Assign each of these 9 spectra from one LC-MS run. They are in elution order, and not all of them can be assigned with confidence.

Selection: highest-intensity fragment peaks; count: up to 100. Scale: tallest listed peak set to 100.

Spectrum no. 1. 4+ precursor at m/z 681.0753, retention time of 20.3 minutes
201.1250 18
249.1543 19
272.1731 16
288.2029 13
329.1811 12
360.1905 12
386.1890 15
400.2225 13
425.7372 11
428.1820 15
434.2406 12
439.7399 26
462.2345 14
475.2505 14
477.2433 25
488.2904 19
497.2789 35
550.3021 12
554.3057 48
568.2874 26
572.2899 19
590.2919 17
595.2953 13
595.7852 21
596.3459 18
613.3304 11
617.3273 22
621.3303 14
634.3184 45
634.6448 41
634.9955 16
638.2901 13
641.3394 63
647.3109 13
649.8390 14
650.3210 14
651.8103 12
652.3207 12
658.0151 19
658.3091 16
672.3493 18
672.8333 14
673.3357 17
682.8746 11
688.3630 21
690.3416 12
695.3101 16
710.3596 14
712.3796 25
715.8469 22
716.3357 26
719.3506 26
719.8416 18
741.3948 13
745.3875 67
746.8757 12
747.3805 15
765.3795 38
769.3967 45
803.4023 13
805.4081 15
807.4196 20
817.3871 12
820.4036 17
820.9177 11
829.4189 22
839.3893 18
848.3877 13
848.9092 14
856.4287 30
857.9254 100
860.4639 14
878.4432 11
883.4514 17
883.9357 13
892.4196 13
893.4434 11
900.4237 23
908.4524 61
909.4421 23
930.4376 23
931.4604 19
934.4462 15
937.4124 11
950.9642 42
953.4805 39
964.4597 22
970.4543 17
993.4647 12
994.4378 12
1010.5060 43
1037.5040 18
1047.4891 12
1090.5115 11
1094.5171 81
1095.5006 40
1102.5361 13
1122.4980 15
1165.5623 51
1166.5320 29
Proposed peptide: GFSGLQGP(ox)P(ox)GPP(ox)GSP(ox)GEQGPSGASGPAGPR (0.55); or GFSGLQGPP(ox)GP(ox)P(ox)GSP(ox)GEQGPSGASGPAGPR (0.10)
Positional isomers that this scan does not fully resolve.
Fragment matches, assuming the first:
- 272.1731: y2
- 434.2406: a5
- 462.2345: b5
- 477.2433: y11^2+
- 497.2789: y5
- 554.3057: y6
- 572.2899: b6-18
- 590.2919: b6
- 641.3394: y7
- 647.3109: b7
- 712.3796: y8
- 719.3506: y16^2+
- 769.3967: y9
- 839.3893: y10-17
- 856.4287: y10
- 930.4376: b10
- 953.4805: y11
- 993.4647: y12-17
- 1010.5060: y12

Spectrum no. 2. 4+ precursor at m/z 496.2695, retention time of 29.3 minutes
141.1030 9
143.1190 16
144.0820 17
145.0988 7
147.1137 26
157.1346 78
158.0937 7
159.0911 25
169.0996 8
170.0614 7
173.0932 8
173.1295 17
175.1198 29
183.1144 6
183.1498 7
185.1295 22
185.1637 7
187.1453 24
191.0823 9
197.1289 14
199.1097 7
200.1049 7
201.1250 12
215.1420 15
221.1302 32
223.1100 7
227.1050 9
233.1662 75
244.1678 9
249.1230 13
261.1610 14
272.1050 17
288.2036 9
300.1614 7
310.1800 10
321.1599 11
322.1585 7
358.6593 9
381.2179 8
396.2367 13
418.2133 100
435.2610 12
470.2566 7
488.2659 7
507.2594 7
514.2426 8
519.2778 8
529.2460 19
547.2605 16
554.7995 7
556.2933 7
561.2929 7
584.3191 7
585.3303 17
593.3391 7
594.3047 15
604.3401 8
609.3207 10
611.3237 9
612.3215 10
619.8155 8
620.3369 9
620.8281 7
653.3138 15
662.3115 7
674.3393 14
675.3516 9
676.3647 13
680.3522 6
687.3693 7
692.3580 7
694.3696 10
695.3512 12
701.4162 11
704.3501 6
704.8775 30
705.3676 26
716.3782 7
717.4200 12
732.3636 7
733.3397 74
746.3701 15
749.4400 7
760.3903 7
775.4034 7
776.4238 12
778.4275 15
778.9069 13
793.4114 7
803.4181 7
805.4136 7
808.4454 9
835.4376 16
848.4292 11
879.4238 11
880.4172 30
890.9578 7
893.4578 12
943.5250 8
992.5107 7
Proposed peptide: IAQNFGLQH(cam)LSSGHFLR (0.70)
Fragment matches:
- 157.1346: a2
- 158.0937: y1-17
- 175.1198: y1
- 185.1295: b2
- 288.2036: y2
- 470.2566: y12^3+
- 519.2778: y13^3+
- 556.2933: b5-18
- 612.3215: y5-17
- 619.8155: y10^2+
- 676.3647: y11^2+
- 704.8775: y12^2+
- 716.3782: y6
- 803.4181: y7
- 835.4376: y14^2+
- 890.9578: y15-17^2+

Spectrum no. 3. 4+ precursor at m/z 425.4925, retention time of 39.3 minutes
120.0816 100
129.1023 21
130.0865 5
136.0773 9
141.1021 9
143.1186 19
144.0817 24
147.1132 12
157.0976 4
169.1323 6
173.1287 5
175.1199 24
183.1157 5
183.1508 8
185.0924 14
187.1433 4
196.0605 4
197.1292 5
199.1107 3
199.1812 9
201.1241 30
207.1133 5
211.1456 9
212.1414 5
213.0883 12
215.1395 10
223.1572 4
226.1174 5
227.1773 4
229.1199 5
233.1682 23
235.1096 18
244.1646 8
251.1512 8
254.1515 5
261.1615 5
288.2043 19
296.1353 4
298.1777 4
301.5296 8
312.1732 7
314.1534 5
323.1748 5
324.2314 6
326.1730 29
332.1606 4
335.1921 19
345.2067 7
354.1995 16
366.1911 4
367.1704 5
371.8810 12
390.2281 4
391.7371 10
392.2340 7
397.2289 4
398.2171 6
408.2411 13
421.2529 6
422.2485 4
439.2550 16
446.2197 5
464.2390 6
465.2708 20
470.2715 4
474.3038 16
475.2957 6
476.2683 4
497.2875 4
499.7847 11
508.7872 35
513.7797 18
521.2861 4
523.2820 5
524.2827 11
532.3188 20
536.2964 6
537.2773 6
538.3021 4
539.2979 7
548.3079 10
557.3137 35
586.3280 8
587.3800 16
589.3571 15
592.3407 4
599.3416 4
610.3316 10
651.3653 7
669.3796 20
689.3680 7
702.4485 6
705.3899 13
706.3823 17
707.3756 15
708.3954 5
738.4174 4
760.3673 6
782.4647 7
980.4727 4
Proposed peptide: DPILFPSFIHSQK(me)R (0.85)
Fragment matches:
- 120.0816: F immonium
- 175.1199: y1
- 185.0924: a2
- 213.0883: b2
- 298.1777: a3
- 314.1534: int. FPS-18
- 324.2314: int. PIL
- 326.1730: b3
- 332.1606: int. FPS
- 335.1921: y5^2+
- 371.8810: y9^3+
- 391.7371: y6^2+
- 398.2171: int. FIH
- 421.2529: b4-18
- 439.2550: b4
- 465.2708: y7^2+
- 499.7847: y8-18^2+
- 508.7872: y8^2+
- 532.3188: y4
- 548.3079: y9-18^2+
- 557.3137: y9^2+
- 586.3280: b5
- 651.3653: y5-18
- 669.3796: y5
- 782.4647: y6

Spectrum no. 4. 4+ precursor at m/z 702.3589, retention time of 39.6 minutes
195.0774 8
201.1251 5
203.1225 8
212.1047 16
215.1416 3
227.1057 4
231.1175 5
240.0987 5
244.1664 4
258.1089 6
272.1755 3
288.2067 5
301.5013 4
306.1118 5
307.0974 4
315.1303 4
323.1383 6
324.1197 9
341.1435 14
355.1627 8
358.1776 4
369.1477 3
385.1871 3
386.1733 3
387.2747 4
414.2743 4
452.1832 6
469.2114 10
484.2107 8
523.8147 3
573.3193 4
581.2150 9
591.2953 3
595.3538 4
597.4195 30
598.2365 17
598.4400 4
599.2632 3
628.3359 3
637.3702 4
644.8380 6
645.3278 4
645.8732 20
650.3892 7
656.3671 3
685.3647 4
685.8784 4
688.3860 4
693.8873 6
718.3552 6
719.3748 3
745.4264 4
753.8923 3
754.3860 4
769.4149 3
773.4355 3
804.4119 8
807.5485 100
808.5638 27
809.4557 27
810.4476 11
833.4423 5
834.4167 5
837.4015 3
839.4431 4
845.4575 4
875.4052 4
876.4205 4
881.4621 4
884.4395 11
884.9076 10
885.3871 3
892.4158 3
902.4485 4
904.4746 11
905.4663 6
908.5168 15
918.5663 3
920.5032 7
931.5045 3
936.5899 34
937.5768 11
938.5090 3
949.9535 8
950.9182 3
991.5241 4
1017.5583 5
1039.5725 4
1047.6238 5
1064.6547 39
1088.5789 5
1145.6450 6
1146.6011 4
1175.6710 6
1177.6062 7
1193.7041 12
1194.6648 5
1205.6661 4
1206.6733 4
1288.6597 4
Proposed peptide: no confident match

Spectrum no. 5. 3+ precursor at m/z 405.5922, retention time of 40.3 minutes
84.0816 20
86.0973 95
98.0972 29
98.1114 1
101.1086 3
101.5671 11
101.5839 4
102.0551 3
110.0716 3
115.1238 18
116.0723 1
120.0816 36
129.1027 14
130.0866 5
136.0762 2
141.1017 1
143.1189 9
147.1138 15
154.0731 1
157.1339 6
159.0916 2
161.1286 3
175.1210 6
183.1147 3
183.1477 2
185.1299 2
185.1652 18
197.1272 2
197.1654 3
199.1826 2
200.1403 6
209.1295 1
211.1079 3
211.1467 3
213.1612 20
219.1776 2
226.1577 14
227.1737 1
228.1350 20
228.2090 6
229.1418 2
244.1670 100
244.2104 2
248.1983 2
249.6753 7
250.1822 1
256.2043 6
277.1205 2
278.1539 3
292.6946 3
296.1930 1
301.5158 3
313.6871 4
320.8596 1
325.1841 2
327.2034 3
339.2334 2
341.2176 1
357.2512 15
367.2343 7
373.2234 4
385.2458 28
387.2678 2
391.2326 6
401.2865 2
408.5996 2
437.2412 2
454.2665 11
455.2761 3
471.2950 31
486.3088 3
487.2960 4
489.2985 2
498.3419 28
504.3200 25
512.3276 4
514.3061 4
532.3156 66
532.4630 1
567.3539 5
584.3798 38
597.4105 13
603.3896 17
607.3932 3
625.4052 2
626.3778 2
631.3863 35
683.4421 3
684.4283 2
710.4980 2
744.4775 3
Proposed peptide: K(me)IEFVLNLPK (0.90)
Fragment matches:
- 84.0816: K-17 immonium
- 86.0973: L/I immonium
- 101.1086: K immonium
- 102.0551: E immonium
- 115.1238: a1
- 120.0816: F immonium
- 129.1027: y1-18
- 130.0866: y1-17
- 147.1138: y1
- 185.1652: int. VL-28
- 200.1403: int. LN-28
- 211.1467: int. LP
- 213.1612: int. VL
- 226.1577: y2-18
- 228.1350: int. LN
- 228.2090: a2
- 244.1670: y2
- 256.2043: b2
- 277.1205: int. EF
- 292.6946: y5^2+
- 327.2034: int. VLN
- 341.2176: int. LNL
- 357.2512: y3
- 367.2343: b3-18
- 385.2458: b3
- 454.2665: y4-17
- 471.2950: y4
- 486.3088: b8^2+
- 504.3200: a4
- 514.3061: b4-18
- 532.3156: b4
- 567.3539: y5-17
- 584.3798: y5
- 603.3896: a5
- 631.3863: b5
- 683.4421: y6
- 744.4775: b6

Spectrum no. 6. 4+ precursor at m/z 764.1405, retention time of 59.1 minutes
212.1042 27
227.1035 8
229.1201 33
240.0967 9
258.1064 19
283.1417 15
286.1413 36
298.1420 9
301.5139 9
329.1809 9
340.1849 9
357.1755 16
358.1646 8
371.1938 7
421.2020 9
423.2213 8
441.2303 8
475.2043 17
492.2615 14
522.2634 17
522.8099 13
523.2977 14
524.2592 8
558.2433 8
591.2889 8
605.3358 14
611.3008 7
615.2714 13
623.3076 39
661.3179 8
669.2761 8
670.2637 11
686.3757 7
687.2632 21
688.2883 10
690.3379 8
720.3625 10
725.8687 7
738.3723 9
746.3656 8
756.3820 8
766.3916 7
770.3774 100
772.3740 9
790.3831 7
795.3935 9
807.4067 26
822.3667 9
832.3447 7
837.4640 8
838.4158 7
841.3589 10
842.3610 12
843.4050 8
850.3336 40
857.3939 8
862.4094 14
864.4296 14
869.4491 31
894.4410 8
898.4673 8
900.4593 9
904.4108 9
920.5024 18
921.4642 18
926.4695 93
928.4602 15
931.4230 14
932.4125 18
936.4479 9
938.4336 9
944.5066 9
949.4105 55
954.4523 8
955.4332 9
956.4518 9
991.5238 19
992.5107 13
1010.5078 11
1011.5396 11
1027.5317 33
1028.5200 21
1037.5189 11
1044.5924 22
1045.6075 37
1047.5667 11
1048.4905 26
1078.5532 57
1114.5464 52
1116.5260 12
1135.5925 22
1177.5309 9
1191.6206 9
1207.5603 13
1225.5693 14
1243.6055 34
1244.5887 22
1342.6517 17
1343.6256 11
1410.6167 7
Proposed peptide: VADALTNAVAH(cam)VDDMPNALSALSDLHAHK (0.30)
Fragment matches:
- 286.1413: b3
- 329.1809: a4
- 357.1755: b4
- 492.2615: y4
- 605.3358: y5
- 720.3625: y6
- 738.3723: b8-18
- 756.3820: b8
- 790.3831: y22^3+
- 807.4067: y7
- 838.4158: b9-17
- 900.4593: b26^3+
- 920.5024: y8
- 926.4695: b10
- 991.5238: y9
- 1078.5532: y10
- 1191.6206: y11

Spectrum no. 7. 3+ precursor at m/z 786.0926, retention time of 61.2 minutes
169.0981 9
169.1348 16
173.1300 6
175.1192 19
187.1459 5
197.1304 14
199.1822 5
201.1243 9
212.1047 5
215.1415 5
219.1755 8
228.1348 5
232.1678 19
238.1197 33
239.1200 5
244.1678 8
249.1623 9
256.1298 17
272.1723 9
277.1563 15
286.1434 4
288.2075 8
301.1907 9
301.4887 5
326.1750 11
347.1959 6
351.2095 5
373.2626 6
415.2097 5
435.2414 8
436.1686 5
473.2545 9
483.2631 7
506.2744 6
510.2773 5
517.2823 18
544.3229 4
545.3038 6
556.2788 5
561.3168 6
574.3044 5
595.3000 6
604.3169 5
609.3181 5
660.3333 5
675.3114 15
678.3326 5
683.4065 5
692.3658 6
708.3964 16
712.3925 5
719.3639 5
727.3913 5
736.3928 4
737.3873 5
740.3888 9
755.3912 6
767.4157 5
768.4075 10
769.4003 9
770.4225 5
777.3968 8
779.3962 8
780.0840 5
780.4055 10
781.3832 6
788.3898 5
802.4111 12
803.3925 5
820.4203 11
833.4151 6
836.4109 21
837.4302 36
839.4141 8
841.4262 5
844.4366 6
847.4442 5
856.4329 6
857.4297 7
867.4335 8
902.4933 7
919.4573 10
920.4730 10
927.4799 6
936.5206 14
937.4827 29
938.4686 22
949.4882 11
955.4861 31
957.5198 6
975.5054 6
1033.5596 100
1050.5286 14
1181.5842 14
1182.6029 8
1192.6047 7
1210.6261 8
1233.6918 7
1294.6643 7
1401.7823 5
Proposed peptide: not identified

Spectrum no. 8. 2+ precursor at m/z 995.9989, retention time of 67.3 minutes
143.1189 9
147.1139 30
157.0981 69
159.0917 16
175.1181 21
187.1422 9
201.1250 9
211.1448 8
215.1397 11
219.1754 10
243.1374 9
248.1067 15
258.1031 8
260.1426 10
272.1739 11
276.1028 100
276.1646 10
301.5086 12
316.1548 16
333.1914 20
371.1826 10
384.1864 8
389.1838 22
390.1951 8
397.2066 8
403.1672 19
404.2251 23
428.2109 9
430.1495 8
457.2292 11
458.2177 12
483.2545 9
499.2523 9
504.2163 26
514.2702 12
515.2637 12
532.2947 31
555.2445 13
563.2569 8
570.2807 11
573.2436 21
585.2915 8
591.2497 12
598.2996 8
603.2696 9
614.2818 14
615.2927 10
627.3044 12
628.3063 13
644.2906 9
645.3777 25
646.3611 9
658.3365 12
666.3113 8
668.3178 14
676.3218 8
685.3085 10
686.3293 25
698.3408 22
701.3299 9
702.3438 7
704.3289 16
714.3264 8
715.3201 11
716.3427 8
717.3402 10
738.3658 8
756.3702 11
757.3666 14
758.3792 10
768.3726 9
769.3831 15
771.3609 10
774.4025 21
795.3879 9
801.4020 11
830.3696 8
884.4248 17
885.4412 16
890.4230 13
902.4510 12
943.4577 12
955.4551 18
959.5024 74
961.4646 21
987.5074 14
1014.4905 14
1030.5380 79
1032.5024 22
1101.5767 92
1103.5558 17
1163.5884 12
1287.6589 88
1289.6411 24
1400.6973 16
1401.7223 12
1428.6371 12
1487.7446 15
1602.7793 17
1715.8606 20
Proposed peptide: (carb)-TMLDSLWAAGQELQAWK (0.75)
Fragment matches:
- 147.1139: y1
- 159.0917: W immonium
- 201.1250: int. SL
- 215.1397: int. EL-28
- 243.1374: int. EL
- 248.1067: a2
- 276.1028: b2
- 316.1548: int. LDS
- 333.1914: y2
- 371.1826: b3-18
- 389.1838: b3
- 404.2251: y3
- 499.2523: int. QELQ
- 504.2163: b4
- 515.2637: y4-17
- 532.2947: y4
- 563.2569: a5
- 573.2436: b5-18
- 591.2497: b5
- 645.3777: y5
- 686.3293: b6-18
- 704.3289: b6
- 774.4025: y6
- 885.4412: y7-17
- 890.4230: b7
- 943.4577: b8-18
- 959.5024: y8
- 961.4646: b8
- 1014.4905: b9-18
- 1030.5380: y9
- 1032.5024: b9
- 1101.5767: y10
- 1287.6589: y11
- 1487.7446: y13
- 1602.7793: y14
- 1715.8606: y15

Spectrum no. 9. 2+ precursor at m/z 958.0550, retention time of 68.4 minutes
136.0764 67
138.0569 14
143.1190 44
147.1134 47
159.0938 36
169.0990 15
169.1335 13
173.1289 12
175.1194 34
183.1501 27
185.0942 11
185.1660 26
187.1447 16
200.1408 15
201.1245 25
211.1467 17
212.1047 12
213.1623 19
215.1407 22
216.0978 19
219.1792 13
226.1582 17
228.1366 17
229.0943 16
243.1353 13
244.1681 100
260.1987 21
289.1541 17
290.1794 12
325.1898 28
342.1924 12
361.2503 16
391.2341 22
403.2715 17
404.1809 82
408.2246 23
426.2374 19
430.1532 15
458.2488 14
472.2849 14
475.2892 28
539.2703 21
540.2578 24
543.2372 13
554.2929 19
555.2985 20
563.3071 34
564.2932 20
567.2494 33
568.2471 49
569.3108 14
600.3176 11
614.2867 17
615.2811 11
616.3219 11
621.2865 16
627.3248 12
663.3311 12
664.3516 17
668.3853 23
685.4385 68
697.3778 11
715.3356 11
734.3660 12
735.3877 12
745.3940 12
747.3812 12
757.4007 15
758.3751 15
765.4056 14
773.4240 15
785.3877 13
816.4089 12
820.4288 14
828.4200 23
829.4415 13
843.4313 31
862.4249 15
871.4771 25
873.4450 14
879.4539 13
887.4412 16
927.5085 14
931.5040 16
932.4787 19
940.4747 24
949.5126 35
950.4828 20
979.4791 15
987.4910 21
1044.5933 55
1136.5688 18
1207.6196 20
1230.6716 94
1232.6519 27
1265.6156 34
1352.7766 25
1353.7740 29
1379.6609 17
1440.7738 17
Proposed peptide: K(me)FIC(cam)PLTGLWPINTLK (0.90)
Fragment matches:
- 147.1134: y1
- 159.0938: W immonium
- 260.1987: y2
- 361.2503: y3
- 403.2715: b3
- 475.2892: y4
- 563.3071: b4
- 668.3853: y6-17
- 773.4240: b6
- 931.5040: b8
- 1044.5933: b9
- 1230.6716: b10
- 1352.7766: y12
- 1353.7740: y12 iso1

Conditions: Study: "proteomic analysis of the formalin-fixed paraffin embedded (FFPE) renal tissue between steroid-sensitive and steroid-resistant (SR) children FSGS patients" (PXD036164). This sample is of Homo sapiens origin. FFPE sections deparaffinized (xylene, ethanol series), lysed/reduced/alkylated at 99°C, trypsin digested, C18 desalted; EASY-nLC 1200 C18 75 min gradient on Q Exactive HF-X, DDA, HCD. Sample conditions: material: kidney biopsy, formalin-fixed paraffin-embedded; clinical group: focal segmental glomerulosclerosis (children). The enzyme used for digestion was trypsin. Dissociation method: HCD.